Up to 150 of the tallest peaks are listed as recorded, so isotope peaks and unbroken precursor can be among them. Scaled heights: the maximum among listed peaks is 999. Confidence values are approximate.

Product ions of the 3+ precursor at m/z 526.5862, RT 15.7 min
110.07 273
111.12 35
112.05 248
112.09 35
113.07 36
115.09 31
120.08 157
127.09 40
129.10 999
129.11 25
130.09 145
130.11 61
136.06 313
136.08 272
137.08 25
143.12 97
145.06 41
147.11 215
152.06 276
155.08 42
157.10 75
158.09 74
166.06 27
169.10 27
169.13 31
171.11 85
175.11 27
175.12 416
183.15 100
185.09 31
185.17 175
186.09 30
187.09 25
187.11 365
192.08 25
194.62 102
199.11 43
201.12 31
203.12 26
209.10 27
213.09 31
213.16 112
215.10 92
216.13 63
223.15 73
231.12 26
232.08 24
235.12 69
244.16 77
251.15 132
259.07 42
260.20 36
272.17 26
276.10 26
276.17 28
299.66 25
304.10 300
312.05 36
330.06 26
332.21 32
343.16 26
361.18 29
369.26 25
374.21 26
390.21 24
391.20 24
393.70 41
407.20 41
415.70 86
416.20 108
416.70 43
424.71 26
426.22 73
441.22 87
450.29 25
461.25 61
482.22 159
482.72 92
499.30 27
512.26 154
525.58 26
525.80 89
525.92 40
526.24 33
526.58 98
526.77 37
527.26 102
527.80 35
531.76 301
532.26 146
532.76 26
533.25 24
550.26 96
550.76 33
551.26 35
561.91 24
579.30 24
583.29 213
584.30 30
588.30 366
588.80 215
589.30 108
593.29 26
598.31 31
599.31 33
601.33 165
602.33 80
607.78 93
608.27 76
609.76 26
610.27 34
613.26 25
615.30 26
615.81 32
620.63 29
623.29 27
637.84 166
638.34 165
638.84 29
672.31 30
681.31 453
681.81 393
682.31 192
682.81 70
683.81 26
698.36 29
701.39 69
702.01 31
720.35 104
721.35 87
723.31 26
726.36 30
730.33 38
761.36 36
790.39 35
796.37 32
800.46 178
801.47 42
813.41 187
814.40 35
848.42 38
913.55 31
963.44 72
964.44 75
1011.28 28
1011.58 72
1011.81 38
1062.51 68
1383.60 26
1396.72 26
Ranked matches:
1) DGMVIVDQHAAHER | almost certain, 99%
PTMs: none
Formula: C65H104N22O22S
Theoretical neutral mass: 1576.7416 Da
Precursor error: -3.1 ppm
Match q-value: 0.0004
Source protein: DNA mismatch repair protein MutL (mutL, B8H173)
Residues whose order the peaks leave open: D1-M3, H12-E13
Ion assignments:
| m/z | ion |
|---|---|
| 110.07 | H immonium |
| 112.09 | R-NH3 immonium |
| 129.11 | R immonium |
| 145.06 | a(2) |
| 158.09 | y(1)-NH3 |
| 175.12 | y(1) |
| 276.10 | a(3) |
| 304.10 | b(3) |
| 343.16 | internal-VDQ |
| 415.70 | y(7)-H2O++ |
| 416.20 | y(7)-NH3++ |
| 416.70 | y(7)-NH3++ isotope |
| 424.71 | y(7)++ |
| 441.22 | y(3) |
| 482.22 | y(8)++ |
| 482.72 | y(8)++ isotope |
| 512.26 | y(4) |
| 526.58 | p+++ |
| 531.76 | y(9)++ |
| 532.26 | y(9)++ isotope |
| 532.76 | y(9)++ 2nd isotope |
| 579.30 | y(10)-H2O++ |
| 583.29 | y(5) |
| 584.30 | y(5) isotope |
| 588.30 | y(10)++ |
| 588.80 | y(10)++ isotope |
| 589.30 | y(10)++ 2nd isotope |
| 637.84 | y(11)++ |
| 638.34 | y(11)++ isotope |
| 638.84 | y(11)++ 2nd isotope |
| 720.35 | y(6) |
| 721.35 | y(6) isotope |
| 730.33 | b(7) |
| 848.42 | y(7) |
| 963.44 | y(8) |
| 964.44 | y(8) isotope |
| 1062.51 | y(9) |

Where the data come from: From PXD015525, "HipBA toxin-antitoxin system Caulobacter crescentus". The analysed material came from Caulobacter vibrioides NA1000. Conditions of this sample: strain: NA1000; material: cells; genotype: wild type; time: exponential phase; medium: PYE; extract: SCX fraction, IMAC phosphopeptide enrichment. The protease used was trypsin. Acquisition details: instrument Q Exactive, fragmentation HCD.